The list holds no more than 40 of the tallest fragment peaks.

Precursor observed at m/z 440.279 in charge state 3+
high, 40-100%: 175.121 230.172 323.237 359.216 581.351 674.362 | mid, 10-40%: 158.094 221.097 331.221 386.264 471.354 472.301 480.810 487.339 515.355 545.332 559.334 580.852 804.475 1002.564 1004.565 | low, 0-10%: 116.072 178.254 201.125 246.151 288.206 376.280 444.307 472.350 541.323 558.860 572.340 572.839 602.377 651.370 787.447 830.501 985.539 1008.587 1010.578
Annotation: {"158.094": "y1-NH3+", "175.121": "y1+", "201.125": "int IS", "230.172": "intact tag", "323.237": "y3++", "331.221": "a1+", "359.216": "b1+", "444.307": "a2+", "471.354": "int LK(tmt)", "472.301": "b2+", "480.810": "y6++", "515.355": "y2-NH3+", "541.323": "b3-H2O+", "559.334": "b3+", "674.362": "b4+", "787.447": "b5+", "830.501": "y5-NH3+"}
Candidates, best first: {"(tmt)-EISDLK(tmt)R": "confident"}
Intensity explained: 65%; Bonds covered: 6 of 6; Source protein: D-lactate dehydrogenase (cytochrome) (Dhaf_3228, B8G1J4); Taxon: Desulfitobacterium hafniense; Order taken from the database: none

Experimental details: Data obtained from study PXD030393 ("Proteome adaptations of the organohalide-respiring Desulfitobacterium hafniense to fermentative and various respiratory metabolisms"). Sampled organism(s): Desulfitobacterium hafniense DCB-2. Sample conditions: strain: DCB-2; material: cells; extract: OFF-Gel peptide fraction; fraction: 06. Cleaved with trypsin. Fragmentation by HCD; spectra measured on Orbitrap Fusion Lumos.